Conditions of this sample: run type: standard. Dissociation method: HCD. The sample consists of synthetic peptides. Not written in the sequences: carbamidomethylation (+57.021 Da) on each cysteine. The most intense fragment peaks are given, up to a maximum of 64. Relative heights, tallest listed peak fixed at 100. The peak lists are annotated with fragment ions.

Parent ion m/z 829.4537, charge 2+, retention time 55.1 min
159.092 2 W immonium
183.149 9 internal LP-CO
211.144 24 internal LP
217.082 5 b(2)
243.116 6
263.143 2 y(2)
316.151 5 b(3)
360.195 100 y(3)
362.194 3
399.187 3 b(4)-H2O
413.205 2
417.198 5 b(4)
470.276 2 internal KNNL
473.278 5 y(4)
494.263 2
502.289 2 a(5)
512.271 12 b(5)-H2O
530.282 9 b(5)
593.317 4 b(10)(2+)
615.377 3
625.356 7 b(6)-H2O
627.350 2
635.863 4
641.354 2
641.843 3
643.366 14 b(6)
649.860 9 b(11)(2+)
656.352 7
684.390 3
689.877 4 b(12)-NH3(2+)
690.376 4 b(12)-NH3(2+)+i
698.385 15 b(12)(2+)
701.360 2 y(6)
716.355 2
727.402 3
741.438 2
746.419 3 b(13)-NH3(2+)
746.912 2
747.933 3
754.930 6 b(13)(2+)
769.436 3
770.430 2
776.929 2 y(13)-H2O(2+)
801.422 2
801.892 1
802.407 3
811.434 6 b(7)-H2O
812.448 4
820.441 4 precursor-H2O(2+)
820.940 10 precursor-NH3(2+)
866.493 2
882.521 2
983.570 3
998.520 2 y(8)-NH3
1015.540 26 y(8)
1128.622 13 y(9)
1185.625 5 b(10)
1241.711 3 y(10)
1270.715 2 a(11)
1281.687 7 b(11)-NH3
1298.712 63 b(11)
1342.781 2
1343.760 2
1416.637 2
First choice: SEVTLLWKNNLPIM
Confidence: 0.99
Monoisotopic mass: 1656.8909 Da | Error: +1.2 ppm | Matched intensity: 84% | Bond coverage: 10 of 13 | Precursor neutral mass: 1656.893 Da